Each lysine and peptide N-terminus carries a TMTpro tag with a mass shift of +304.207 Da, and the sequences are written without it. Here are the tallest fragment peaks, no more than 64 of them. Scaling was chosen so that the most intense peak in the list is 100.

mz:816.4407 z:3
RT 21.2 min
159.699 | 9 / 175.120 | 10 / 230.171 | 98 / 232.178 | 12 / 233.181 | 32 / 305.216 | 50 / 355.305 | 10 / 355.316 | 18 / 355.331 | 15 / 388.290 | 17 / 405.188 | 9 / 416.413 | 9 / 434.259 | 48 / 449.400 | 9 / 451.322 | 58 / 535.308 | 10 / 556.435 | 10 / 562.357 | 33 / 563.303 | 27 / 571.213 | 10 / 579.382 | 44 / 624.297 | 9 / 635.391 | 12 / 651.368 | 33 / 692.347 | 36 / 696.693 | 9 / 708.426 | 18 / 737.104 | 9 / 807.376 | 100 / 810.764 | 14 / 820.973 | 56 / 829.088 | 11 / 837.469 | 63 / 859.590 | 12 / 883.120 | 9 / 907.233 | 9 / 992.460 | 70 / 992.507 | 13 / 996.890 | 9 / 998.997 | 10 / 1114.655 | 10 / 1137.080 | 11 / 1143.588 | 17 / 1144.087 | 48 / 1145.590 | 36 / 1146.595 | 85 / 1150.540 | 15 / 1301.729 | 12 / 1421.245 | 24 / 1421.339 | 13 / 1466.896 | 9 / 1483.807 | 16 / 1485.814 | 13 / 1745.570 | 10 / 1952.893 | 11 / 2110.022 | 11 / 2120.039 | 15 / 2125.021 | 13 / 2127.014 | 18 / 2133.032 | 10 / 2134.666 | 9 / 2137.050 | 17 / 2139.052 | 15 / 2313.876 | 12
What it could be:
  EEEDGQWKEEQK, very strong, 99%
Mods: only the fixed ones
Calculated monoisotopic mass: 2446.2798 Da
Precursor error: +8.4 ppm
Bond coverage: 10 of 11
From protein: Protein SEC13 homolog (Sec13, Q9D1M0)
Protein positions: 196-207
Species: Mus musculus
Order not shown by the fragments: G5-Q6
Marked peaks: cleaved tag at 305.216 | b1 at 434.259 | y1 at 451.322 | a2 at 535.308 | y2-NH3 at 562.357 | b2 at 563.303 | y2 at 579.382 | y5 2+ at 635.391 | b3 at 692.347 | y3 at 708.426 | b4 at 807.376 | parent-NH3 3+ at 810.764 | y8 2+ at 820.973 | y4 at 837.469 | b6 at 992.460 | b11 2+ at 998.997

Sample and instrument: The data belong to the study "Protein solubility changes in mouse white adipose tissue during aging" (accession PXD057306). Origin (species): Mus musculus. Sample conditions: run type: fraction series; material: white adipose tissue; fraction: basic pH reverse phase fraction 12. Peptides were generated by digestion with trypsin. Note that the data were acquired on Q Exactive HF with HCD fragmentation.